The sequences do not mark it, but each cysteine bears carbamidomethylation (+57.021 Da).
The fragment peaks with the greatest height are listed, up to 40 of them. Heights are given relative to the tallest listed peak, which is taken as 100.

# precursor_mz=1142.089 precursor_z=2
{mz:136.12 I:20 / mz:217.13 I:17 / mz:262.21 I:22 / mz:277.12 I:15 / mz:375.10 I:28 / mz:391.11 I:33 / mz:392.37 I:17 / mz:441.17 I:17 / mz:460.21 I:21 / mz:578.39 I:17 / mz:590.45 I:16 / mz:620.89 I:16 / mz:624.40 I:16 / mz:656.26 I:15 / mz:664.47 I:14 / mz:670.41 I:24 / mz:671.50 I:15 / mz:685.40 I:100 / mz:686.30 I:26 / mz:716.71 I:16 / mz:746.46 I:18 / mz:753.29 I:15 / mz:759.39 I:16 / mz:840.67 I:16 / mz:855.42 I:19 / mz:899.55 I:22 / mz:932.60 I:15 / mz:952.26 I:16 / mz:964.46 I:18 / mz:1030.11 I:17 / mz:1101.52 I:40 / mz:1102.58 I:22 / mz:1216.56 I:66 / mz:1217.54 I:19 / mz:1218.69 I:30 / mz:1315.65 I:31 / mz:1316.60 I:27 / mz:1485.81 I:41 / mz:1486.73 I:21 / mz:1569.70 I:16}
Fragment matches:
262.21	y2 +SR
685.40	y6
899.55	y8 +TL
1101.52	y10 +SD
1216.56	y11 +D
1315.65	y12 +V
1485.81	y14 +GL
277.12	b2 +YL
391.11	b3 +N
855.42	b7
686.30	y6+i
1102.58	y10+i
1217.54	y11+i
1316.60	y12+i
1486.73	y14+i
Proposed sequence: YLNFLM(+15.99)GLVDSDTLPLNVSR, 0.99
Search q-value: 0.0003; Organism: Solanum lycopersicum; Measured neutral mass: 2282.163 Da

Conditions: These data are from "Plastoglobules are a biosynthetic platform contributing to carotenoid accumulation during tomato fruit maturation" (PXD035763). In terms of species, the sample is from Solanum lycopersicum. Sample details: strain: Micro-Tom; material: fruit plastoglobules. Peptides were generated by digestion with trypsin. MS used: Orbitrap Exploris 480. The fragment scans are low resolution (about ±0.5 m/z).